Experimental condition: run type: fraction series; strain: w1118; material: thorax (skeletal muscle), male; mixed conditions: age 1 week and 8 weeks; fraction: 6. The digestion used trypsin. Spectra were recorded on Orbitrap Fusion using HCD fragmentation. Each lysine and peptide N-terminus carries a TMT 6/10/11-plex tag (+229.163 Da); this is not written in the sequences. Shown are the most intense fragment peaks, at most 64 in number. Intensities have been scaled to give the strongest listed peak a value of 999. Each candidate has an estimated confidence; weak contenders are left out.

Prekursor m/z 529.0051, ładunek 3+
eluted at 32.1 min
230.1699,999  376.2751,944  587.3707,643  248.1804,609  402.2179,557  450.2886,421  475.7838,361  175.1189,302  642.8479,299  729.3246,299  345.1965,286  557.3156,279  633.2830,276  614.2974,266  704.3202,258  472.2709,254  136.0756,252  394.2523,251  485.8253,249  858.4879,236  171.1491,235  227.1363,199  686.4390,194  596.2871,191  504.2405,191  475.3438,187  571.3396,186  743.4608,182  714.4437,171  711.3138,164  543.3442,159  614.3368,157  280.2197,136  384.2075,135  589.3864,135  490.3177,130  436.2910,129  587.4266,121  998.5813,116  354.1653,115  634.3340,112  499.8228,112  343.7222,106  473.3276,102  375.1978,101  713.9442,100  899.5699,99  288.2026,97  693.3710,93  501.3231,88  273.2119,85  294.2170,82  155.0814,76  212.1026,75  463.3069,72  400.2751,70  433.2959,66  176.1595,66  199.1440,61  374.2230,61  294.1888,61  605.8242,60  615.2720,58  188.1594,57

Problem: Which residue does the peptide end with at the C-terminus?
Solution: Lysine, written K.

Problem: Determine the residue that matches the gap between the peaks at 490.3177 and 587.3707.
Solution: Gap 97.0530: proline (P), residue mass 97.0528.

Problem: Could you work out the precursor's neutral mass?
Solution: Mass (neutral) 1583.993 Da, computed as (m/z − 1.00728) × 3.

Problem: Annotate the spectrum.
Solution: 230.1699: tag ion | 294.1888: y3²⁺ | 294.2170: b1²⁺ | 343.7222: y4²⁺ | 376.2751: y1 | 450.2886: b4²⁺ | 490.3177: y2 | 499.8228: b5²⁺ | 587.3707: y3 | 587.4266: b1 | 686.4390: y4 | 899.5699: b4 | 998.5813: y7

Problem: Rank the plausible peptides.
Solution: KPTNVPNK [almost certain, 99%]

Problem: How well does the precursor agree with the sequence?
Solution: The mass error is -2.1 ppm, as the calculated m/z is 529.0062.

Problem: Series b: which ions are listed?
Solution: b1, b4 and b5.

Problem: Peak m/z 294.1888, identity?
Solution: m/z: 294.1888 | Ion: y3²⁺ | Description: the last 3 residues (PNK), charge 2+

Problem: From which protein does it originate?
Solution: E3 ubiquitin-protein ligase Nedd-4 (Nedd4, Q9VVI3), residues 642 to 649 (other genes whose proteins hold it: 1).